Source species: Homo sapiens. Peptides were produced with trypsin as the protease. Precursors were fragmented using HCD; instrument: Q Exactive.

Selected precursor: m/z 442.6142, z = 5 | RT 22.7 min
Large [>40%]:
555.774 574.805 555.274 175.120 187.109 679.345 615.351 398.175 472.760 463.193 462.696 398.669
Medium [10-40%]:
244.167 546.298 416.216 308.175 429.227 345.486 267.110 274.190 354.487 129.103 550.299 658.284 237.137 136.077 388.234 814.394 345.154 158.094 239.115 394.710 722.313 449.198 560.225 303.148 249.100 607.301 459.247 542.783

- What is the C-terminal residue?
  R = arginine.

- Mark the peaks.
  * 175.120 = y1
* 459.247 = y3
* 416.216 = y6++
* 472.760 = y7++
* 546.298 = y8++
* 574.805 = y9++
* 429.227 = y10+++
* 267.110 = b2
* 398.175 = b6++
* 462.696 = b7++
* 354.487 = b8+++
* 158.094 = y1-NH3
* 814.394 = y6-NH3
* 249.100 = b2-H2O
* 239.115 = a2
* 463.193 = b7++ iso1

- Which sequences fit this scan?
  #1 HEERQDEHGFISREFHR - confident

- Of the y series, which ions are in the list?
  y1, y3, y6, y7, y8, y9 and y10.

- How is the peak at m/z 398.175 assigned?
  Assignment for m/z 398.175: b6++, i.e. the first 6 residues (HEERQD), charge 2+.

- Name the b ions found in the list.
  b2, b6, b7 and b8.

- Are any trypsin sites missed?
  The number of missed sites is 2: after R4 and R13.